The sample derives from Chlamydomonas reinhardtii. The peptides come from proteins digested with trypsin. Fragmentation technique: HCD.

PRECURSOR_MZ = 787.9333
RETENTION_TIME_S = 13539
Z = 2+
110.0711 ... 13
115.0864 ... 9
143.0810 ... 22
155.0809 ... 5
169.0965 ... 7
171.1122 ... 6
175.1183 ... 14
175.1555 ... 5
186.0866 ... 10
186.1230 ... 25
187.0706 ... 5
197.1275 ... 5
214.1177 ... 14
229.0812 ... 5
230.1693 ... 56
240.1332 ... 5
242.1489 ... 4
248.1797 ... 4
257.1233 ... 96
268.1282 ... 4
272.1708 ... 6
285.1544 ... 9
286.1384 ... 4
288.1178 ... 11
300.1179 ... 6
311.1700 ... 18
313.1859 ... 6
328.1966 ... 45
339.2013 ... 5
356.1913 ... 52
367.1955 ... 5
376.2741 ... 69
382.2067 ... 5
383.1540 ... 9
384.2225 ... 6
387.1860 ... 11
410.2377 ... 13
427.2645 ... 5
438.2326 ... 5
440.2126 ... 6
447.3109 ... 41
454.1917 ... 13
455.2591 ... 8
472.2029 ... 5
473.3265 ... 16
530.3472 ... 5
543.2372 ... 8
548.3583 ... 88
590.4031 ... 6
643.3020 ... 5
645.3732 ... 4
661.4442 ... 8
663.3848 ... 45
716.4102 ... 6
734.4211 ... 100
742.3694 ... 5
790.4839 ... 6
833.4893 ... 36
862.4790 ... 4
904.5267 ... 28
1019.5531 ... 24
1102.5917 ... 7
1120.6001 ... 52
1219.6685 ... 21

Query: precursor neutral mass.
By the relation M = (m/z − 1.00728) × 2, M is 1573.852 Da.

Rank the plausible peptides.
AANVVTDAVADTAK[TMT6plex] (firm, 99%)

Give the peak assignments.
a2 at 115.0864 | b2 at 143.0810 | internal AV at 171.1122 | internal AN at 186.0866 | internal NV-CO at 186.1230 | internal DA at 187.0706 | internal NV at 214.1177 | tag ion at 230.1693 | internal AVA at 242.1489 | b3 at 257.1233 | internal ANV at 285.1544 | internal DAV at 286.1384 | internal TDA at 288.1178 | internal NVV at 313.1859 | a4 at 328.1966 | b4 at 356.1913 | y1 at 376.2741 | internal ANVV at 384.2225 | internal VTDA at 387.1860 | a5 at 427.2645 | b5-NH3 at 438.2326 | y2 at 447.3109 | b5 at 455.2591 | y3-H2O at 530.3472 | y3 at 548.3583 | y4-H2O at 645.3732 | y4 at 663.3848 | y5-H2O at 716.4102 | y5 at 734.4211 | b8 at 742.3694 | y6 at 833.4893 | y7 at 904.5267 | y8 at 1019.5531 | y9-H2O at 1102.5917 | y9 at 1120.6001 | y10 at 1219.6685

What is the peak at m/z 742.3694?
At m/z 742.3694: b8, corresponding to the first 8 residues (AANVVTDA), charge 1+.